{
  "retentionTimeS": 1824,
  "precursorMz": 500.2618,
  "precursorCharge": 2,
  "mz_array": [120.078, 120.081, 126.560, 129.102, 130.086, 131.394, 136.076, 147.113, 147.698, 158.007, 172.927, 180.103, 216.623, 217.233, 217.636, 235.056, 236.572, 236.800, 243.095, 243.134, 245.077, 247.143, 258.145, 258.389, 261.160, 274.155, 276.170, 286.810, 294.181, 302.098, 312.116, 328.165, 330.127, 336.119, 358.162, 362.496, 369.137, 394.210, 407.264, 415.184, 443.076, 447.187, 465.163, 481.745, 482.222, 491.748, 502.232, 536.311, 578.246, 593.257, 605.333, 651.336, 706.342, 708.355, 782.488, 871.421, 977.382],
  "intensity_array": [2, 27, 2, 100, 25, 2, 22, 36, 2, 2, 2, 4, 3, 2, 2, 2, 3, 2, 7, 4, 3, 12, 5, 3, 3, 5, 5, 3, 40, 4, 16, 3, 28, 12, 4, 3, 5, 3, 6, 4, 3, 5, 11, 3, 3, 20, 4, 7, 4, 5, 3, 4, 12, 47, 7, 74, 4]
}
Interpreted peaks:
y1 +K	147.11
y2 +F	294.18
y3 +L	407.26
y4 +E	536.31
y5 +D	651.34
y6 +G	708.36
y7 +Y	871.42
b5	593.26
b6 +L	706.34
y1-18	129.10
y1-17	130.09
y2-18	276.17
b2-18	274.16
b4-17	447.19
p-17(2+)	491.75
internal-EL	243.13
internal-DE	245.08
internal-LF	261.16
internal-GDE	302.10
internal-YGD	336.12
internal-DEL	358.16
internal-GDEL	415.18
internal-YGDE	465.16
imm F	120.08
imm Y	136.08
Best hit: KYGDELFK
Confidence: 0.99
Not ruled out: n/a
Calculated mass: 998.5073 Da
Mass error: +1.7 ppm
Intensity explained: 76%
Protein: Histidine kinase (THSYN_07935, A0A2K8U5M2)
Neutral mass: 998.509 Da
Stretches of unproven order: none

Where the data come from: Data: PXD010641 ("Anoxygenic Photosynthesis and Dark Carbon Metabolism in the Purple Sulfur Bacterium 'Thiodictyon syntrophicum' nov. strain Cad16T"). Species sampled: Candidatus Thiodictyon syntrophicum str. Cad16. Sample conditions: strain: Cad16T; genome: GCA_002813775.1; material: cells from in situ dialysis bag culture; medium: autotrophic Pfennig's medium II; setting: Lake Cadagno chemocline, in situ. Proteolytic enzyme: trypsin. Fragmentation: HCD; instrument: Q Exactive.